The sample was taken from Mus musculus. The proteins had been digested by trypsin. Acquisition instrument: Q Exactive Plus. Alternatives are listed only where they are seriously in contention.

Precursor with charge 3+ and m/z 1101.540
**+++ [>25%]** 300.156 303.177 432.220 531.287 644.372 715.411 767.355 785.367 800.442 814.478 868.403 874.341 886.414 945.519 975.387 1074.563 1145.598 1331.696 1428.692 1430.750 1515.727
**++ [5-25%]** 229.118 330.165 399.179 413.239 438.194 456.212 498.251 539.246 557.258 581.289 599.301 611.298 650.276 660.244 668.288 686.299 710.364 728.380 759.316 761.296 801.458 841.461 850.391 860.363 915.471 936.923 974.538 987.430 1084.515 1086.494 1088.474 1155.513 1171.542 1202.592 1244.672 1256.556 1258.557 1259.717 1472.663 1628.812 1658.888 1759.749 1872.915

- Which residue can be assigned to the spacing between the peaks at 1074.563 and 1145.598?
  The residue matching the gap of 71.035 is alanine (A), residue mass 71.037.

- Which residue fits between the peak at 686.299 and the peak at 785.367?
  Observed 99.068, residue mass 99.068, matched to valine (V).

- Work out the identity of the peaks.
  1145.598 (y10) | 1331.696 (y12) | 715.411 (y6) | 432.220 (y3) | 1074.563 (y9) | 886.414 (b9) | 531.287 (y4) | 644.372 (y5) | 814.478 (y7) | 303.177 (y2) | 868.403 (b9-H2O) | 785.367 (b8) | 945.519 (y8) | 767.355 (b8-H2O) | 300.156 (int(TPT)) | 1244.672 (y11) | 1759.749 (b18) | 413.239 (int(ALVE)) | 599.301 (int(PATEVT)) | 668.288 (b7-H2O) | 539.246 (b6-H2O) | 686.299 (b7) | 456.212 (b5) | 1658.888 (y15) | 557.258 (b6) | 438.194 (b5-H2O) | 330.165 (int(TEV)) | 1171.542 (b12) | 229.118 (int(EV)) | 1084.515 (b11)

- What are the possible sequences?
  EGTPATEVTPTSSGDDVDLVSVAEMVALVEQR
Probability correct: 99%

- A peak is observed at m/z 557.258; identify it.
  It is b6 at m/z 557.258: the first 6 residues (EGTPAT), charge 1+.